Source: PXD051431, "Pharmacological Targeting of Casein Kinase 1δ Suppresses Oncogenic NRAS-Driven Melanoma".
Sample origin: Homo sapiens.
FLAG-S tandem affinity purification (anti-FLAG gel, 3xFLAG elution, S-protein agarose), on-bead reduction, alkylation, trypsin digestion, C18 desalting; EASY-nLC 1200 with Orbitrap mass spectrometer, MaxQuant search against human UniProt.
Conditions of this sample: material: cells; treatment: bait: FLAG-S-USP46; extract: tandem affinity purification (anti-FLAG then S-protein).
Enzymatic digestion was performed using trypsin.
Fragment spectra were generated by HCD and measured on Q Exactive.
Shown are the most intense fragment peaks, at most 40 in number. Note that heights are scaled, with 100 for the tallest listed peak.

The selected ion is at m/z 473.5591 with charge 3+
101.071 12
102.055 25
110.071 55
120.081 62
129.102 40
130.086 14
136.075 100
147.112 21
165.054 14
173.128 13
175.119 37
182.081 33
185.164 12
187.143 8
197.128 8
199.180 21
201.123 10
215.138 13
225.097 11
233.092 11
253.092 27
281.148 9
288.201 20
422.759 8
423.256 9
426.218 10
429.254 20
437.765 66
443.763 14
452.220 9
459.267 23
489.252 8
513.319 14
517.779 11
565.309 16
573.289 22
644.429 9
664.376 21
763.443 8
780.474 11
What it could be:
1. N(deam)HPSFYVFNHR, probability 25%
2. TLMFGSYLDDEK, probability 15%
Different peptides fit this precursor.
Precursor neutral mass: 1417.655 Da
Fragment matches, taking the likeliest candidate: 110.071 (H immonium), 120.081 (F immonium), 136.075 (Y immonium), 175.119 (y1+), 225.097 (a2+), 253.092 (b2+), 426.218 (y3+), 573.289 (y4+)